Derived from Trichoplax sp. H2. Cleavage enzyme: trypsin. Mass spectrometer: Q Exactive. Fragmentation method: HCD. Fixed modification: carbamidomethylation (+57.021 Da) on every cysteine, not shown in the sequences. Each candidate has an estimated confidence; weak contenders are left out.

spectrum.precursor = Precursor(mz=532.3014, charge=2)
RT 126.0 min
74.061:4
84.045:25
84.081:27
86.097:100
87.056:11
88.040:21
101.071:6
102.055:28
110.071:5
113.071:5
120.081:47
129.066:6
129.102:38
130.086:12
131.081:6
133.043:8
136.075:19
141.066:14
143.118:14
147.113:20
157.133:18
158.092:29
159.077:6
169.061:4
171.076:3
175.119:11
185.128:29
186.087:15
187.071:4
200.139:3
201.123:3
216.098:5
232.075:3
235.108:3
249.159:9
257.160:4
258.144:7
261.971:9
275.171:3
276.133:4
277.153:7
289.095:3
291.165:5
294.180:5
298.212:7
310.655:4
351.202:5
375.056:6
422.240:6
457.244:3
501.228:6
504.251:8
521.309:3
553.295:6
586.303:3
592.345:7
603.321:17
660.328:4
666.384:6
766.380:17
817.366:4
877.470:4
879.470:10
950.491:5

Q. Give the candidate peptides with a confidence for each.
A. IALYVNAGSR
Probability correct: 0.90

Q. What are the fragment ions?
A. y1 (175.12), y5 (504.25), y6 (603.32), y7 (766.38), y8 (879.47), b2 (185.13), b3 (298.21), y1-NH3 (158.09), a2 (157.13), int(AGS) (216.10), immonium L/I (86.10), immonium N (87.06), immonium Y (136.08)
Another precursor seems to contribute: NADGIAVFQK (2+), giving y1 (147.11), b2 (186.09), y2 (275.17), y3 (422.24), y4 (521.31), y5 (592.35), y8 (877.47)